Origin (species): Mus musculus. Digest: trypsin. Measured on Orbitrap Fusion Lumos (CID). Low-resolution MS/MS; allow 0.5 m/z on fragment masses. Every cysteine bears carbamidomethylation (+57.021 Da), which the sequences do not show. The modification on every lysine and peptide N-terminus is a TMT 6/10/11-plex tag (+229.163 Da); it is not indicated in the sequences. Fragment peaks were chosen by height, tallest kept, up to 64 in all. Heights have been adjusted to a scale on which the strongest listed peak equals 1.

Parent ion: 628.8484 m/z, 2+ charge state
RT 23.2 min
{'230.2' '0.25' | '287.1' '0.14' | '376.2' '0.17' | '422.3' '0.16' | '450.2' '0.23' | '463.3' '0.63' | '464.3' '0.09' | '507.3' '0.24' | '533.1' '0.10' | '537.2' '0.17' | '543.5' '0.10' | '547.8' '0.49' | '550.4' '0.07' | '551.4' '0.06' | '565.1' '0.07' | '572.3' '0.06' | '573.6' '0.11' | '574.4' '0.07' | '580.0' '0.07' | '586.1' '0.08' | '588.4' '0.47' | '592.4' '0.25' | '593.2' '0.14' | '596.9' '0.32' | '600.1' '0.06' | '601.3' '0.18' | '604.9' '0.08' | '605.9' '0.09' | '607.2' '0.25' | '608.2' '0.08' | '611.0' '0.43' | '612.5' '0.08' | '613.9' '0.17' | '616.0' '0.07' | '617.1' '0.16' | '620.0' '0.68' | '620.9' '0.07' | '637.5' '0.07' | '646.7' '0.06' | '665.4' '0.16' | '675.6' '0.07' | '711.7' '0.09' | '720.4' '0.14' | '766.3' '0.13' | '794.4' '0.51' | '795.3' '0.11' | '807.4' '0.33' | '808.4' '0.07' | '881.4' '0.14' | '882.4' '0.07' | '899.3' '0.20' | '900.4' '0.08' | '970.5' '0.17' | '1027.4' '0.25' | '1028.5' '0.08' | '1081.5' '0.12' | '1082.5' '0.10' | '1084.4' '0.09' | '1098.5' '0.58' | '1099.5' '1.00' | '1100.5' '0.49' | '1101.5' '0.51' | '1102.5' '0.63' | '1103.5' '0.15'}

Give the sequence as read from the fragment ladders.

A precursor at m/z 628.8484 with charge 2+ means a neutral mass of 1255.682 Da.

In the y series, reading runs from the C-terminus and begins at water plus a proton (19.018):
y1 376.2: +357.2 = K(+229.16)
y2 463.3: +87.1 = S
y3 592.4: +129.1 = E
y4 720.4: +128.0 = Q
y5 807.4: +87.0 = S
y6 970.5: +163.1 = Y
Subtracting the last y ion from MH+: 286.2 = G with the terminal +229.16

b ladder as read from the N-terminus, with a proton (1.007) as the base:
b1 287.1: +286.1 = G with the terminal +229.16
b2 450.2: +163.1 = Y
b3 537.2: +87.0 = S
b4 665.4: +128.2 = Q
b5 794.4: +129.0 = E
b6 881.4: +87.0 = S
Final b -> MH+ less water: 357.3 = K(+229.16)

GYSQESK is the matched peptide, and its calculated mass is 1255.681 Da.

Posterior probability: 99%
Peak annotations:
287.1: b1
376.2: y1
422.3: a2
450.2: b2
463.3: y2
464.3: y2 M+1
537.2: b3
592.4: y3
620.0: p-H2O++
665.4: b4
720.4: y4
766.3: a5
794.4: b5
795.3: b5 M+1
807.4: y5
808.4: y5 M+1
881.4: b6
882.4: b6 M+1
970.5: y6